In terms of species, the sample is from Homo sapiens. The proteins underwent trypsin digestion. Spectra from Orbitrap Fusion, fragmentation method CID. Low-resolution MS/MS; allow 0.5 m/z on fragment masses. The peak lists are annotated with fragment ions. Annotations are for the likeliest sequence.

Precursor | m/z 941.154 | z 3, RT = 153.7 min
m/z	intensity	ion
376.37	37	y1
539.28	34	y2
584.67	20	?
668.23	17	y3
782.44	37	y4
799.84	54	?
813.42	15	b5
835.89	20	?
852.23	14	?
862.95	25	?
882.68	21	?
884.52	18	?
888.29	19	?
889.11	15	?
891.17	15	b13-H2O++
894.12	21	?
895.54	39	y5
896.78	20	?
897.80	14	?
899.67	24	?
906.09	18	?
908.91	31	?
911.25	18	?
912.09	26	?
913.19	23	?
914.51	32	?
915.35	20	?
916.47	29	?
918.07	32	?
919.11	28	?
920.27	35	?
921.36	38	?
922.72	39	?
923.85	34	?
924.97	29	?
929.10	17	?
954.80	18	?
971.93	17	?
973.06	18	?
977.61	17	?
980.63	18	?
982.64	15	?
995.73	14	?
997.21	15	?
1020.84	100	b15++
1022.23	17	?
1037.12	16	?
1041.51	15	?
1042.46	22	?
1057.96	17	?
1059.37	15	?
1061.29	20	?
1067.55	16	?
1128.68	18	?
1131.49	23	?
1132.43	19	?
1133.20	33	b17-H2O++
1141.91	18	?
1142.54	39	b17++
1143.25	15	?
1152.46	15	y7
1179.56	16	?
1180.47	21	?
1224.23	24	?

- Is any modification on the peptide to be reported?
  Yes. To report: a TMT 6/10/11-plex tag on the N-terminus, acetylation on K12 and a TMT 6/10/11-plex tag on K19.

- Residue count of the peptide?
  It contains 19 residues.

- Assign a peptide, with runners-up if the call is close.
  [TMT6plex]-LEDLLQDAQDEK[Acetyl]EQLNEYK[TMT6plex] (0.99)

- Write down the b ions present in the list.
  b5, b15 and b17.

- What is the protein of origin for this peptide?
  Plectin (PLEC, Q15149), residues 897 to 915.

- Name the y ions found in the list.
  y1, y2, y3, y4, y5 and y7.